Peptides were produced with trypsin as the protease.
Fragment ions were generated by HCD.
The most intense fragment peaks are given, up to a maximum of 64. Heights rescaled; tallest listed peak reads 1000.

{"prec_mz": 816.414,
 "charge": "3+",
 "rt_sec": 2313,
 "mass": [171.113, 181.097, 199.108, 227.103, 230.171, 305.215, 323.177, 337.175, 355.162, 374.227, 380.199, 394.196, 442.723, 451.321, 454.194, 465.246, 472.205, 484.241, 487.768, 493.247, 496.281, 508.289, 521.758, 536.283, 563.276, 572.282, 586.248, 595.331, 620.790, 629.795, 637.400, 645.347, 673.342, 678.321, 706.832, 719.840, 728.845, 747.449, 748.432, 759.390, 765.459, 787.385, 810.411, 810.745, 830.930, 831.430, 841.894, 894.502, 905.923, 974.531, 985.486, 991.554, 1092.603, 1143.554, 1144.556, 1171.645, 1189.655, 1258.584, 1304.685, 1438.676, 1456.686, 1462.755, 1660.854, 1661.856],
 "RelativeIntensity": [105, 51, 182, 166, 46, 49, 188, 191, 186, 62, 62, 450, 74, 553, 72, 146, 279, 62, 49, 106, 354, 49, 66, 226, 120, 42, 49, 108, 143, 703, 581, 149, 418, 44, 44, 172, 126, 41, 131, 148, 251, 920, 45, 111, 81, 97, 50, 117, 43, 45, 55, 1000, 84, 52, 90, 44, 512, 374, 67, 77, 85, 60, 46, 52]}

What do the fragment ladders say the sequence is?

With m/z 816.414 and charge 3+, the precursor has a neutral mass of 2446.220 Da.

For the y series, read from the C-terminus and start from water plus a proton (19.018):
y1 451.321: +432.303 = K(+304.21)
y2 637.400: +186.079 = W
y3 765.459: +128.059 = Q
y4 894.502: +129.043 = E
y5 991.554: +97.052 = P
y6 1092.603: +101.049 = T
y7 1189.655: +97.052 = P
y8 1304.685: +115.030 = D
y10 1462.755: +158.070 = a gap consistent with A + S, or G + T
y12 1660.854: +198.099 = a gap consistent with P + T
Subtracting the last y ion from MH+: 786.37 = an unresolved gap

b ladder from the N-terminus, baseline proton = 1.007:
b1 465.246: +464.239 = C(+57.02) with the terminal +304.21
b2 536.283: +71.037 = A
b3 673.342: +137.059 = H
b4 787.385: +114.043 = N
b6 985.486: +198.101 = a gap consistent with P + T
b8 1143.554: +158.068 = a gap consistent with A + S, or G + T
b9 1258.584: +115.030 = D
b11 1456.686: +198.102 = a gap consistent with P + T

Sequence with mass gaps: (+304.21)-C(+57.02)AHN(198.101 Da)(158.068 Da)DPTPEQWK(+304.21).

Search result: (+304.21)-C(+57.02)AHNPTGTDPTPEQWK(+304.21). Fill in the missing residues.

The gap of 198.101 is PT, calculated 198.100.
The gap of 158.068 is GT, calculated 158.069.
The peptide's calculated mass is 2446.220 Da.

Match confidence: 0.99
Peak assignments: 171.113 is internal-PT-CO | 181.097 is internal-PT-H2O | 199.108 is internal-PT | 227.103 is internal-PE | 305.215 is tag ion | 337.175 is b3 2+ | 355.162 is internal-PEQ | 394.196 is b4 2+ | 442.723 is b5 2+ | 451.321 is y1 | 465.246 is b1 | 472.205 is internal-PTGTD | 484.241 is b6-H2O 2+ | 487.768 is y5-NH3 2+ | 493.247 is b6 2+ | 496.281 is y5 2+ | 508.289 is a2 | 521.758 is b7 2+ | 536.283 is b2 | 563.276 is b8-H2O 2+ | 572.282 is b8 2+ | 595.331 is y7 2+ | 620.790 is b9-H2O 2+ | 629.795 is b9 2+ | 637.400 is y2 | 645.347 is a3 | 673.342 is b3 | 678.321 is b10 2+ | 719.840 is b11-H2O 2+ | 728.845 is b11 2+ | 747.449 is y3-H2O | 748.432 is y3-NH3 | 759.390 is a4 | 765.459 is y3 | 787.385 is b4 | 810.411 is precursor-H2O 3+ | 810.745 is precursor-NH3 3+ | 830.930 is y12 2+ | 831.430 is y12 2+ isotope | 841.894 is b13 2+ | 894.502 is y4 | 905.923 is b14 2+ | 974.531 is y5-NH3 | 985.486 is b6 | 991.554 is y5 | 1092.603 is y6 | 1143.554 is b8 | 1171.645 is y7-H2O | 1189.655 is y7 | 1258.584 is b9 | 1304.685 is y8 | 1438.676 is b11-H2O | 1456.686 is b11 | 1462.755 is y10 | 1660.854 is y12 | 1661.856 is y12 isotope